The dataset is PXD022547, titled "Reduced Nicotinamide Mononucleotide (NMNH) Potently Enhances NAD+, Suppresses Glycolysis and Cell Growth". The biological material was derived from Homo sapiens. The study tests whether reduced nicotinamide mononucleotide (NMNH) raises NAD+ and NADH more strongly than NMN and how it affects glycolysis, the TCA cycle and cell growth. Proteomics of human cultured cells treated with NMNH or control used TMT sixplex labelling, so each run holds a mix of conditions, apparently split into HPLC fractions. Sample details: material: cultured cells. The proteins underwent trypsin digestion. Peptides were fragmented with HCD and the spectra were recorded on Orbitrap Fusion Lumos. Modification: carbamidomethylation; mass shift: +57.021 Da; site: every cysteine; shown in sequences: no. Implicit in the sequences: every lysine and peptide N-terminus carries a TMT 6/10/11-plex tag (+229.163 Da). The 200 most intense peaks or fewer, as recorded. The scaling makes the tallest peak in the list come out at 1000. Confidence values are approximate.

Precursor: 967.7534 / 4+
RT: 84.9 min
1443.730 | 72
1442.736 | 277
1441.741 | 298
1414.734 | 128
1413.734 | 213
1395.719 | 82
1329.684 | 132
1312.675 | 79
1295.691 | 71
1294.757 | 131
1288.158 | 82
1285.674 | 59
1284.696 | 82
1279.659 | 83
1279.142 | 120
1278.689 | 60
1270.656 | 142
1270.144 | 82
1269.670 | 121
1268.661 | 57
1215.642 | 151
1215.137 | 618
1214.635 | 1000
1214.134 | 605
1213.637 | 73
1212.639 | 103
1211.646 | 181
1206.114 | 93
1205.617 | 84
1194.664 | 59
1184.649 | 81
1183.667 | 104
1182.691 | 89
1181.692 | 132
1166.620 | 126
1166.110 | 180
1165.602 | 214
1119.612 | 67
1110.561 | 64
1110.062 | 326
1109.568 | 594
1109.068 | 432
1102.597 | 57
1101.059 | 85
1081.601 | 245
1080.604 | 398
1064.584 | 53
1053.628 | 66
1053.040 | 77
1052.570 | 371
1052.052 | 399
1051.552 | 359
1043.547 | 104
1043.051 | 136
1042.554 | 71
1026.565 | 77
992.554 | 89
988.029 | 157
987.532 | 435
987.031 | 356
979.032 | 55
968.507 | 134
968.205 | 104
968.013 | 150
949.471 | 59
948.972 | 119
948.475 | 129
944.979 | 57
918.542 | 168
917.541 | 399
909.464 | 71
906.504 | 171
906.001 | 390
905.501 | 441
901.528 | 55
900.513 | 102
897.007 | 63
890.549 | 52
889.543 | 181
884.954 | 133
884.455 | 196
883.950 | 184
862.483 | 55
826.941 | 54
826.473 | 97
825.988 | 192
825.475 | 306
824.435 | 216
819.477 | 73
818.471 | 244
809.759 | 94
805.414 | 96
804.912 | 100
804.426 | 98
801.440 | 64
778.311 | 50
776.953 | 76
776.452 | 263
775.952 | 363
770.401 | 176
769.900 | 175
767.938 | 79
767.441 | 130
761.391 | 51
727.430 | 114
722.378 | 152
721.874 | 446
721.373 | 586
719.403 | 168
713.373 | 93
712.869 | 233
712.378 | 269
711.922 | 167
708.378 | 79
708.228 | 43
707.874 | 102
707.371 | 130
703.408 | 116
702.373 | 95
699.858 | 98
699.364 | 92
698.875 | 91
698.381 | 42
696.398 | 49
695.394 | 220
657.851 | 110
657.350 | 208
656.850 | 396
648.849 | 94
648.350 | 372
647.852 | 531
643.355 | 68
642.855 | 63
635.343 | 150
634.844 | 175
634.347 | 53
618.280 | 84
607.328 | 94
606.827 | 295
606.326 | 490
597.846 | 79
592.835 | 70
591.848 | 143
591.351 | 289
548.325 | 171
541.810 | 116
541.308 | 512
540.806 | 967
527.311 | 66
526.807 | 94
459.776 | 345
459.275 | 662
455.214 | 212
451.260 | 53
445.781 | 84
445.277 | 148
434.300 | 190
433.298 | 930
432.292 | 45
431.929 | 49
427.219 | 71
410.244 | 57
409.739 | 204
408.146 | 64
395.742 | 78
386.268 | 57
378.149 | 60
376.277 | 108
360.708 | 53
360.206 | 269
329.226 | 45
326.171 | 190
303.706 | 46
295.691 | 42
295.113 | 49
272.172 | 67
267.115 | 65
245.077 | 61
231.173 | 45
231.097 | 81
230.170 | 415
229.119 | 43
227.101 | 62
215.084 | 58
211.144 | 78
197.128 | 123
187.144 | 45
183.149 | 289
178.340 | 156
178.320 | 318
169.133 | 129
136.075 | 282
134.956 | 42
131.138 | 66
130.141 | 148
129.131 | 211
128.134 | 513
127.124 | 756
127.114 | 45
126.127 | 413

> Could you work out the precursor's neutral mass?
Using (m/z − 1.00728) × 4, the mass is 3866.984 Da.

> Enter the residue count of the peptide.
A total of 26 residues.

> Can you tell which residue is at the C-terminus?
K, that is, lysine.

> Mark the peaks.
376.277 y1; 433.298 y2; 548.325 y3; 695.394 y4; 824.435 y5; 1181.692 y6; 591.351 y6++; 711.922 y8++; 775.952 y9++; 905.501 y11++; 987.031 y12++; 1051.552 y13++; 1109.068 y14++; 1165.602 y15++; 1214.134 y16++; 809.759 y16+++; 386.268 b1; 719.403 b4; 360.206 b4++; 818.471 b5; 409.739 b5++; 917.541 b6; 459.275 b6++; 1080.604 b7; 540.806 b7++; 1211.646 b8; 606.326 b8++; 656.850 b9++; 1441.741 b10; 721.373 b10++; 769.900 b11++; 883.950 b13++; 948.475 b14++; 703.408 y8-NH3++; 767.441 y9-NH3++; 1042.554 y13-H2O++; 1205.617 y16-NH3++; 1270.144 y17-NH3++; 702.373 b4-NH3; 801.440 b5-NH3; 900.513 b6-NH3; 761.391 b11-NH3++; 889.543 a6; 1413.734 a10; 183.149 int. PI-CO; 211.144 int. PI; 227.101 int. EP; 229.119 int. EV; 231.097 int. TE; 245.077 int. DE; 267.115 int. YM-CO; 295.113 int. YM; 326.171 int. PID; 455.214 int. EPID; 618.280 int. PIDEY; 778.311 int. PIDEYC; 136.075 imm. Y; 230.170 cleaved tag; 126.127 tag reporter; 127.124 tag reporter; 128.134 tag reporter; 129.131 tag reporter; 130.141 tag reporter; 131.138 tag reporter; 231.173 cleaved tag isotope; 360.708 b4++ isotope; 410.244 b5++ isotope; 434.300 y2 isotope; 459.776 b6++ isotope; 541.308 b7++ isotope; 541.810 b7++ 2nd isotope; 591.848 y6++ isotope; 606.827 b8++ isotope; 607.328 b8++ 2nd isotope; 657.350 b9++ isotope; 657.851 b9++ 2nd isotope; 696.398 y4 isotope; 721.874 b10++ isotope; 722.378 b10++ 2nd isotope; 767.938 y9-NH3++ isotope; 770.401 b11++ isotope; 776.452 y9++ isotope; 776.953 y9++ 2nd isotope; 819.477 b5 isotope; 884.455 b13++ isotope; 884.954 b13++ 2nd isotope; 890.549 a6 isotope; 906.001 y11++ isotope; 906.504 y11++ 2nd isotope; 918.542 b6 isotope; 948.972 b14++ isotope; 949.471 b14++ 2nd isotope; 987.532 y12++ isotope; 988.029 y12++ 2nd isotope; 1043.051 y13-H2O++ isotope; 1043.547 y13-H2O++ 2nd isotope; 1052.052 y13++ isotope; 1081.601 b7 isotope; 1109.568 y14++ isotope; 1110.062 y14++ 2nd isotope; 1110.561 y14++ 3rd isotope; 1166.110 y15++ isotope; 1166.620 y15++ 2nd isotope; 1182.691 y6 isotope; 1206.114 y16-NH3++ isotope; 1212.639 b8 isotope; 1213.637 b8 2nd isotope; 1214.635 y16++ isotope; 1215.137 y16++ 2nd isotope; 1215.642 y16++ 3rd isotope; 1270.656 y17-NH3++ isotope; 1414.734 a10 isotope; 1442.736 b10 isotope; 1443.730 b10 2nd isotope

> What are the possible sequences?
{"RGFEVVYMTEPIDEYCVQQLKEFDGK": "99%"}

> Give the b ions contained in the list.
b1, b4, b5, b6, b7, b8, b9, b10, b11, b13 and b14.

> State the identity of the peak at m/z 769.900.
Peak at m/z 769.900, assigned b11++: the first 11 residues (RGFEVVYMTEP), charge 2+.

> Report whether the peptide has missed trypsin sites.
2; cleavage was missed after R1 and K21.

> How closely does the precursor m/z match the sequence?
The expected m/z is 967.7531, making the error +0.3 ppm.